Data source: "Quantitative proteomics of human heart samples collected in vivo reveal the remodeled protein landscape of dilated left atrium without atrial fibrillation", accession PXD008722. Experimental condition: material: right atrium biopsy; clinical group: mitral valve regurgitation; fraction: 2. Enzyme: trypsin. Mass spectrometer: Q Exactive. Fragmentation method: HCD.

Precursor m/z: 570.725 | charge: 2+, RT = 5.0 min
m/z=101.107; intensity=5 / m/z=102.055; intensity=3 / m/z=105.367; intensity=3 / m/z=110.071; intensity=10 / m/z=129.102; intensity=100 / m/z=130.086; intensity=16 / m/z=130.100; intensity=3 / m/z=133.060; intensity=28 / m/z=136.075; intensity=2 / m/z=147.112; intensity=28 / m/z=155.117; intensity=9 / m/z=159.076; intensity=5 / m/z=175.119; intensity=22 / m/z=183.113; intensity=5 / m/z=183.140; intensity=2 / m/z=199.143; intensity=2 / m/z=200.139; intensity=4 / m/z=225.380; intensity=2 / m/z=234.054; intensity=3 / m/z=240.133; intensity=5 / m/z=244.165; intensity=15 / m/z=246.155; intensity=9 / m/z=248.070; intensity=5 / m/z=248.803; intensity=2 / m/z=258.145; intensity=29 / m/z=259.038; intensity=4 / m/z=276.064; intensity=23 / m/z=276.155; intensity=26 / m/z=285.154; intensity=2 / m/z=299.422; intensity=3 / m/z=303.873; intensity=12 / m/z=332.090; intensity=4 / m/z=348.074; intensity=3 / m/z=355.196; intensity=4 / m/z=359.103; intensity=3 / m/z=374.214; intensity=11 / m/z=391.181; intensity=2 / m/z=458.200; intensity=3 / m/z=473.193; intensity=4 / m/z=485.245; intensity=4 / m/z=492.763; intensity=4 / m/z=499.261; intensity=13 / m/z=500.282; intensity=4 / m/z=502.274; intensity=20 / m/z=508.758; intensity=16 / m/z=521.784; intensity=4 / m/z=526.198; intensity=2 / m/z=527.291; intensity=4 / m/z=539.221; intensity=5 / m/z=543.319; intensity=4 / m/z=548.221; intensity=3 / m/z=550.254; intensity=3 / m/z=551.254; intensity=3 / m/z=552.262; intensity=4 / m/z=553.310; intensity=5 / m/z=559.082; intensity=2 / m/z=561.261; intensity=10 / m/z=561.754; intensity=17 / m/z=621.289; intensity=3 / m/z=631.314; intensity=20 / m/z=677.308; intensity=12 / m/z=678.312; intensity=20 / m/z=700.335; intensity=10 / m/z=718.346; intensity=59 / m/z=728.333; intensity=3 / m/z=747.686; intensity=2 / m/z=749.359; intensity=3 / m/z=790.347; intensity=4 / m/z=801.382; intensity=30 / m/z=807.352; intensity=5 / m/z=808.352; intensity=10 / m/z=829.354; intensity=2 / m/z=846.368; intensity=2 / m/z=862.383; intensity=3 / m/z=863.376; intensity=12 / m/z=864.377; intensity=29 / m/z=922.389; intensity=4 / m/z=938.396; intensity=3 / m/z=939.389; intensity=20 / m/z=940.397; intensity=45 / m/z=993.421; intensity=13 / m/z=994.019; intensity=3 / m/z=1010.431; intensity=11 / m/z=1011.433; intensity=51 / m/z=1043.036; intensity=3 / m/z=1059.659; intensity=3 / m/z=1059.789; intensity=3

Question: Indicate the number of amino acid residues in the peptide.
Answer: Number of residues: 9.

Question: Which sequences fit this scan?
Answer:
#1 DC[Carbamidomethyl]M[Oxidation]SEQQAR - 99%

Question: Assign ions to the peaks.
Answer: 718.346 = y6, 801.382 = y7-CH4SO, 276.064 = b2, 175.119 = y1, 502.274 = y4, 631.314 = y5, 374.214 = y3, 700.335 = y6-H2O, 246.155 = y2, 248.070 = a2, 485.245 = y4-NH3, 359.103 = b3-CH4SO, 102.055 = imm(E)

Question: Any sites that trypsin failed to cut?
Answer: None were missed.